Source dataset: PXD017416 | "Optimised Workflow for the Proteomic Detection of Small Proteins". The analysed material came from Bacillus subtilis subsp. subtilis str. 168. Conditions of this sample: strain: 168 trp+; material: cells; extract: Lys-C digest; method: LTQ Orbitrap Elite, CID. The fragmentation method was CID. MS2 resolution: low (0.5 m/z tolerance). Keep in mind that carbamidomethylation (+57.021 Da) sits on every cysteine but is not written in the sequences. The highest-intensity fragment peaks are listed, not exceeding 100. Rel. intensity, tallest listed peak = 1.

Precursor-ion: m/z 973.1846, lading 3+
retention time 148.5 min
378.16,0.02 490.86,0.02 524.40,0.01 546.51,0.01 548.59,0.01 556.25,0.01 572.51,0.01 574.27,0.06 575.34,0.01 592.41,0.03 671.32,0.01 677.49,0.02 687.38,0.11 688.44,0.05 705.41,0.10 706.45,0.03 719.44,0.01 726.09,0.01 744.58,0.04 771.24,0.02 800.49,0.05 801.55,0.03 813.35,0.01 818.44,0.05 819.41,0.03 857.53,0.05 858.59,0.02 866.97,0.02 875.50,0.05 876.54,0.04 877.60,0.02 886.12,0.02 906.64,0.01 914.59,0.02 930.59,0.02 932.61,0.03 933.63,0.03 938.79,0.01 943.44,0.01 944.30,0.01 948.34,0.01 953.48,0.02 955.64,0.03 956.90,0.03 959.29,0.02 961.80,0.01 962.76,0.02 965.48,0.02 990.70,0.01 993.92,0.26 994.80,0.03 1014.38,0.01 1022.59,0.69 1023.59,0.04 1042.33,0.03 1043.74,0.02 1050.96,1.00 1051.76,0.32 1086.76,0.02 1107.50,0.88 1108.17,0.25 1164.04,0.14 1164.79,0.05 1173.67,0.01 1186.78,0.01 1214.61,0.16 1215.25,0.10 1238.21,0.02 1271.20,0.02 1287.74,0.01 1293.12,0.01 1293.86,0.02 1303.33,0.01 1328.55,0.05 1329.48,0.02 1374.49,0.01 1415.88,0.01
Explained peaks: 574.27 [b5-H2O] | 575.34 [b5-H2O+i] | 592.41 [b5] | 687.38 [b6-H2O] | 705.41 [b6] | 706.45 [b6+i] | 800.49 [b7-H2O] | 818.44 [b7] | 857.53 [b8-H2O] | 858.59 [b8-H2O+i] | 866.97 [y16^2] | 875.50 [b8] | 932.61 [b9] | 933.63 [y9] | 993.92 [y19^2] | 1050.96 [y21^2] | 1107.50 [y22^2] | 1164.04 [y23^2] | 1214.61 [y24^2 or a13]
Best hit: VYDITIIGGGPVGLFTAFYGGMRQASVK (99%)
Modifications: none
Intensity explained: 56%
Backbone bonds with an ion: 7 of 27
Protein: Ferredoxin--NADP reductase 2 (yumC, O05268)
Measured neutral mass: 2916.532 Da
Order taken from the database: V1-T5, G10-V12, G13-Y19, G20-K28